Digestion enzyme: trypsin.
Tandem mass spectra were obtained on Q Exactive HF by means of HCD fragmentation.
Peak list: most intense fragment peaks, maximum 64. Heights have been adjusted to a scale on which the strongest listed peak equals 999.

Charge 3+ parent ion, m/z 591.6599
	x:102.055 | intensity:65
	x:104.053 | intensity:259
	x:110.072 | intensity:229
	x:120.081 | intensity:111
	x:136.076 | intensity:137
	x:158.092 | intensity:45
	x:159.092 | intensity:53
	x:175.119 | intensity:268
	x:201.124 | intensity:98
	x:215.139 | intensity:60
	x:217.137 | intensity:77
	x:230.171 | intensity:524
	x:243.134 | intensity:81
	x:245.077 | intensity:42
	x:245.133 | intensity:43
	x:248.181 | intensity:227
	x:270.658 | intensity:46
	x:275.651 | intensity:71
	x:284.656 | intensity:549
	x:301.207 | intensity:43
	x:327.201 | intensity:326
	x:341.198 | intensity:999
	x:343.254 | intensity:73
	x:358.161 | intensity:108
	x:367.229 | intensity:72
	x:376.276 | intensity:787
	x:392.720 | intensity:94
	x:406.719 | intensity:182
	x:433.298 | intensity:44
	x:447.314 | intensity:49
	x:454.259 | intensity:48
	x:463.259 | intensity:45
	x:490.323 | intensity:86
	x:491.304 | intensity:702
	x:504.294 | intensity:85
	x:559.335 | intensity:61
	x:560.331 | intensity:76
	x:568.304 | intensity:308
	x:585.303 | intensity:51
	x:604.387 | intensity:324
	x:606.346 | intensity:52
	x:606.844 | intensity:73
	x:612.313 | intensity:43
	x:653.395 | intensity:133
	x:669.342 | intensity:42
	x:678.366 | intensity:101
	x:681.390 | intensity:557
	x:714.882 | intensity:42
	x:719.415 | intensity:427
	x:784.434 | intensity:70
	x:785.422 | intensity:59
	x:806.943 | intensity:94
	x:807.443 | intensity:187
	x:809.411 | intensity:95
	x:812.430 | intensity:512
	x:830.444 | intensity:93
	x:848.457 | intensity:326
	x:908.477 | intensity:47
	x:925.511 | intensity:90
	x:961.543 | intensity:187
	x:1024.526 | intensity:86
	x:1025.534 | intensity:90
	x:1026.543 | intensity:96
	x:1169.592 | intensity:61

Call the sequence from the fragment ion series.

Precursor (3+) at m/z 591.6599: neutral mass 1771.958 Da.

y series read C-terminus first; origin at water plus a proton (19.018):
y1 376.276: +357.258 = K(+229.16)
y2 491.304: +115.028 = D
y3 604.387: +113.083 = L/I
y4 719.415: +115.028 = D
y5 848.457: +129.042 = E
y6 961.543: +113.086 = L/I
What is left from the last y ion to MH+: 811.42 = a stretch of undetermined residues

Reading the b ions from the N-terminus, with a proton (1.007) as the start:
b1 367.229: +366.222 = H with the terminal +229.16
b2 454.259: +87.030 = S
b3 568.304: +114.045 = N
b4 681.390: +113.086 = L/I
b5 812.430: +131.040 = M
b6 925.511: +113.081 = L/I
b8 1169.592: +244.081 = possibly D + E, or M(+15.99) + P (order not shown)
From the last b ion to the whole peptide (MH+, less water): 585.36 = a stretch of undetermined residues

The peptide assignment is [+229.1629]-HSNLMLEDLDK[+229.1629], for which the calculated mass is 1771.954 Da. The mass differences alone cannot distinguish L from I.

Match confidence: 99%
Fragment ions: 102.06 = imm E, 104.05 = imm M, 110.07 = imm H, 215.14 = int(LE-CO), 217.14 = int(LM-CO), 230.17 = cleaved tag, 243.13 = int(LE), 245.08 = int(ED), 245.13 = int(LM), 275.65 = b3-H2O++, 284.66 = b3++, 341.20 = b4++, 358.16 = int(LED), 367.23 = b1, 376.28 = y1, 406.72 = b5++, 454.26 = b2, 463.26 = b6++, 491.30 = y2, 568.30 = b3, 604.39 = y3, 653.40 = a4, 681.39 = b4, 719.42 = y4, 784.43 = a5, 812.43 = b5, 830.44 = y5-H2O, 848.46 = y5, 925.51 = b6, 961.54 = y6, 1169.59 = b8